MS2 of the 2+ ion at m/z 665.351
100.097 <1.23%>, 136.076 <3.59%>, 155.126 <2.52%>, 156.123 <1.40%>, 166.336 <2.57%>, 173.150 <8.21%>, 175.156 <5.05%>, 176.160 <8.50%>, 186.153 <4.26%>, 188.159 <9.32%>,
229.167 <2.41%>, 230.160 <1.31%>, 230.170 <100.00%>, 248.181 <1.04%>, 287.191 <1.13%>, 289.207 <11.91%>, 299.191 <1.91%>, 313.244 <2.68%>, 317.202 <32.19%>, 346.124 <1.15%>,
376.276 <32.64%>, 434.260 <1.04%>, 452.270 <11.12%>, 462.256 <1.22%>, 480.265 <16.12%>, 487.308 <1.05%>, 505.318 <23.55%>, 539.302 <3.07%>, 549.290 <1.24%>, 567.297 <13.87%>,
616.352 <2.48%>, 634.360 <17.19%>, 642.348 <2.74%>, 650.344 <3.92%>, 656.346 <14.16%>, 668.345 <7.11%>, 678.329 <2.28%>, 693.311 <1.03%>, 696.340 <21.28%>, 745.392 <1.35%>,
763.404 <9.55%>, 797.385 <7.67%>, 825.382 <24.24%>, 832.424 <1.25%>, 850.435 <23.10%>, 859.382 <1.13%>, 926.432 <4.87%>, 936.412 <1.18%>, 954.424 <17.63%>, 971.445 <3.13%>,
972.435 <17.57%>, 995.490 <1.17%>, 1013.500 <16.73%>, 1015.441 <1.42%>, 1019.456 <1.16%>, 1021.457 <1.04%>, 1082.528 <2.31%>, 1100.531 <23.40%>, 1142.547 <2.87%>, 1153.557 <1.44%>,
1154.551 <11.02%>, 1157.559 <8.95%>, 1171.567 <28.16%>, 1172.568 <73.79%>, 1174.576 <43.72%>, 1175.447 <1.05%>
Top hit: [TMT6plex]-SYSEEEK[TMT6plex] - 0.99
PTMs: a TMT 6/10/11-plex tag on the N-terminus and a TMT 6/10/11-plex tag on K7; Molecular formula: C52[13C]8H94N10[15N]2O21; Calculated monoisotopic mass: 1328.6866 Da; Intensity explained: 60%; Backbone bonds with an ion: 6 of 6; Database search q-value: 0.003; Peptide ends: one end was not made by the enzyme; Residues the ladder does not order: none
Peak annotations: 230.17 intact tag | 376.28 y1 | 317.20 b1 | 825.38 b5 | 505.32 y2 | 850.44 y5 | 696.34 b4 | 954.42 b6 | 634.36 y3 | 1013.50 y6 | 480.27 b2 | 656.35 precursor-H2O^2 | 567.30 b3 | 289.21 a1 | 452.27 a2 | 763.40 y4 | 797.39 a5 | 668.35 a4 | 926.43 a6 | 136.08 immonium Y | 539.30 a3 | 616.35 y3-H2O | 678.33 b4-H2O | 745.39 y4-H2O | 832.42 y5-H2O | 549.29 b3-H2O | 462.26 b2-H2O | 936.41 b6-H2O | 995.49 y6-H2O | 346.12 int SEE | 487.31 y2-H2O

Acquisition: The sample was prepared from Rattus norvegicus. Protein cleavage by trypsin. How were the spectra acquired? On Q Exactive, using HCD.